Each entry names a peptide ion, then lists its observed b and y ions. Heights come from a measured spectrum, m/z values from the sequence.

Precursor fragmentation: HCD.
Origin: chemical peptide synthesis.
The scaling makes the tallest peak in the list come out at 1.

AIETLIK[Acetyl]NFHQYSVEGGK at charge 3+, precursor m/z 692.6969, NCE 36
1435.6964; 0.22 y12 / 1265.5909; 0.43 y11 / 1151.5480; 0.26 y10 / 1004.4796; 0.58 y9 / 867.4207; 0.35 y8 /
831.4359; 0.06 y14++ / 774.8939; 0.28 y13++ / 739.3621; 0.49 y7 / 718.3519; 0.61 y12++ / 633.2991; 0.19 y11++ /
576.2988; 0.20 y6 / 502.7434; 0.09 y9++ / 489.2667; 0.07 y5 / 415.2187; 0.17 b4 / 390.1983; 0.43 y4 /
314.1711; 0.07 b3 / 261.1557; 1.00 y3 / 204.1343; 0.39 y2 / 185.1284; 1.00 b2 / 147.1128; 0.37 y1

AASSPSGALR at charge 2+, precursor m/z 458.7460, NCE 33
845.4476; 0.05 y9 / 774.4105; 0.52 y8 / 687.3784; 0.20 y7 / 600.3464; 1.00 y6 / 503.2936; 0.25 y5 /
416.2616; 0.14 y4 / 344.1928; 0.06 y7++ / 300.6768; 0.42 y6++ / 288.2030; 0.02 y2 / 230.1135; 0.08 b3 /
175.1190; 0.22 y1 / 143.0815; 0.27 b2

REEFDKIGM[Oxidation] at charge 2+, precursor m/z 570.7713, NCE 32
975.4894; 0.27 b8 / 918.4680; 0.42 b7 / 805.3839; 1.00 b6 / 726.3491; 0.03 y6 / 677.2889; 0.89 b5 /
579.2807; 0.05 y5 / 562.2620; 0.54 b4 / 488.2484; 0.33 b8++ / 464.2537; 0.06 y4 / 459.7376; 0.39 b7++ /
415.1936; 0.13 b3 / 403.1956; 0.04 b6++ / 336.1588; 0.09 y3 / 286.1510; 0.04 b2 / 223.0747; 0.71 y2 /
166.0532; 0.75 y1

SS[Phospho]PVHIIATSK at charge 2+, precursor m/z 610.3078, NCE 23
965.5778; 0.08 y9 / 885.4230; 0.06 b8 / 868.5251; 0.22 y8 / 769.4567; 0.30 y7 / 701.3018; 0.07 b6 /
632.3978; 0.18 y6 / 519.3137; 0.24 y5 / 483.2926; 1.00 y9++ / 406.2296; 0.14 y4 / 385.2320; 0.14 y7++ /
335.1925; 0.10 y3 / 234.1448; 0.15 y2 / 147.1128; 0.11 y1

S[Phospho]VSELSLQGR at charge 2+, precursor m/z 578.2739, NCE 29
889.4738; 0.54 y8 / 802.4418; 0.29 y7 / 673.3992; 0.73 y6 / 560.3151; 1.00 y5 / 483.1487; 0.03 b4 /
473.2831; 0.19 y4 / 360.1990; 0.17 y3 / 354.1061; 0.06 b3 / 267.0740; 0.12 b2 / 232.1404; 0.15 y2 /
175.1190; 0.06 y1

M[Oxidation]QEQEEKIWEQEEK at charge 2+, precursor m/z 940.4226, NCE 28
1475.7013; 0.17 y11 / 1347.6427; 0.33 y10 / 1218.6001; 0.33 y9 / 1089.5575; 0.17 y8 / 1032.4667; 0.50 b8 /
961.4625; 0.50 y7 / 848.3785; 1.00 y6 / 802.8755; 0.33 y12++ / 791.2876; 0.17 b6 / 738.3542; 0.17 y11++ /
662.2991; 0.50 y5 / 405.1980; 0.17 y3 / 405.1439; 0.33 b3 / 276.1554; 0.33 y2 / 276.1013; 0.50 b2

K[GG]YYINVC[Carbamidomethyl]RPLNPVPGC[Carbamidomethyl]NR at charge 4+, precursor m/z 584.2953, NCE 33
1211.5990; 0.01 b8 / 895.4672; 0.02 b6 / 796.3988; 0.04 b5 / 769.8876; 0.04 y13++ / 768.3930; 0.39 b11++ /
711.3715; 0.09 b10++ / 682.3559; 0.05 b4 / 654.8295; 0.02 b9++ / 606.3032; 0.04 b8++ / 603.2668; 1.00 y5 /
569.2719; 0.07 b3 / 506.2140; 0.04 y4 / 406.2085; 0.05 b2 / 302.1370; 0.05 y5++ / 175.1190; 0.02 y1 /
136.0744; 0.02 Imm-Y

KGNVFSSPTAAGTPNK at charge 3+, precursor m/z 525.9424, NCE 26
1030.5164; 0.01 y11 / 989.5051; 0.13 b10 / 918.4680; 0.19 b9 / 856.4523; 0.10 y9 / 759.3995; 0.18 y8 /
720.3675; 0.68 b7 / 715.3572; 0.01 b15++ / 658.3519; 0.52 y7 / 633.3355; 0.15 b6 / 587.3148; 0.83 y6 /
559.2855; 0.02 b12++ / 546.3035; 0.15 b5 / 530.7747; 0.07 b11++ / 516.2776; 1.00 y5 / 495.2562; 0.10 b10++ /
472.2458; 0.35 y10++ / 459.7376; 0.17 b9++ / 459.2562; 0.13 y4 / 428.7298; 0.79 y9++ / 409.2138; 0.04 b8++ /
399.2350; 0.23 b4 / 360.6874; 0.02 b7++ / 358.2085; 0.52 y3 / 329.6796; 0.08 y7++ / 317.1714; 0.03 b6++ /
300.1666; 0.02 b3 / 294.1610; 0.04 y6++ / 273.6554; 0.03 b5++ / 261.1557; 0.03 y2 / 186.1237; 0.02 b2 /
147.1128; 0.06 y1